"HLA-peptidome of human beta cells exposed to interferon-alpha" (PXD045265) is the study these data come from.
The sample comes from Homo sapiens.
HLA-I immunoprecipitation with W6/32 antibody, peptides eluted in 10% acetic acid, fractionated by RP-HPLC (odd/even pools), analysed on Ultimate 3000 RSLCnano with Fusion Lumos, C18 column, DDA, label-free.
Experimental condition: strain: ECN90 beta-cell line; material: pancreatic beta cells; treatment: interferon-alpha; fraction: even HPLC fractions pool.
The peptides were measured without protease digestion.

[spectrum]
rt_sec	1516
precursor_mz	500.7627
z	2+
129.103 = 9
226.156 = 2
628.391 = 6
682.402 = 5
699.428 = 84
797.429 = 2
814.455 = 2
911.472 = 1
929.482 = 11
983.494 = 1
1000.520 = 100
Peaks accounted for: precursor 1000.520, y6 699.428, y6-NH3 682.402, y7-NH3 797.429, y7 814.455, b8 911.472
Assignment: GEDPRVTRA
Probability: 0.90
Modified residues: none; Monoisotopic mass: 999.5098 Da; Precursor mass error: +1.1 ppm; Intensity explained: 87%; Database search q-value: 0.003; Source protein: Guanine nucleotide-binding protein G(s) subunit alpha isoforms short (GNAS, P63092); Position in protein: 329-337; Taxon: Homo sapiens; Measured neutral mass: 999.511 Da; Residues the ladder does not order: G1-E2, P4-R8